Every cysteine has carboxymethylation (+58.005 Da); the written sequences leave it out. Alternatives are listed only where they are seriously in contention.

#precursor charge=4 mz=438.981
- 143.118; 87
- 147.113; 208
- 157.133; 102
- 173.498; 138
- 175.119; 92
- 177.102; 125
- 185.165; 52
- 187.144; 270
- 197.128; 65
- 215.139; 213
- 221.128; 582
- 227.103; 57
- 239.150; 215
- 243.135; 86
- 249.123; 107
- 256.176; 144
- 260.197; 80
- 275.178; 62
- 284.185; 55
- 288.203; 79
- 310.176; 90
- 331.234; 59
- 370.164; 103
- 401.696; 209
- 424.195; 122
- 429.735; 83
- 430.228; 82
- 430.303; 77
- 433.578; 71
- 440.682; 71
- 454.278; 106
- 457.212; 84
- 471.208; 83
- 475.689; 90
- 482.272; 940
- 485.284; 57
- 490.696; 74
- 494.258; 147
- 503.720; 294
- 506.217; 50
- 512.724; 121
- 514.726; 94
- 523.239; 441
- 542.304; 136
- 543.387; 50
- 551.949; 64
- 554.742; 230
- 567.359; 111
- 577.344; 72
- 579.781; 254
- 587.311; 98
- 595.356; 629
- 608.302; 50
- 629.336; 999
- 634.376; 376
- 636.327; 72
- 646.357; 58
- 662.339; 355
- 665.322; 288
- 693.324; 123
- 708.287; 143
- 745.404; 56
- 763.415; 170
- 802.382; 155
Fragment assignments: {"147.11": "y1", "310.18": "y2", "494.26": "y4", "608.30": "y5", "665.32": "y6", "802.38": "y7", "401.70": "y7²⁺", "523.24": "y9²⁺", "579.78": "y10²⁺", "636.33": "y11²⁺", "551.95": "y14³⁺", "256.18": "b2", "482.27": "b4", "595.36": "b5", "457.21": "y8-H2O²⁺", "514.73": "y9-NH3²⁺", "239.15": "b2-NH3", "577.34": "b5-H2O", "454.28": "a4", "567.36": "a5"}
Shortlist:
  VRPEIINEHGNPSYK [confident]
Mods: none | Formula: C77H121N23O24 | Calculated mass: 1751.8955 Da | Share of listed intensity explained: 40% | Bond coverage: 11 of 14 | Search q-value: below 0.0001 | Neutral mass: 1751.895 Da

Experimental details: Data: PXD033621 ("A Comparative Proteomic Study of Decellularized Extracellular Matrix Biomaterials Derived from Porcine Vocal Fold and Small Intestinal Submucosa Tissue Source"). Sampled organism(s): Sus scrofa. Conditions of this sample: material: vocal fold; treatment: decellularized. Protein cleavage by trypsin. The mass spectrometer used for acquisition was Orbitrap Fusion.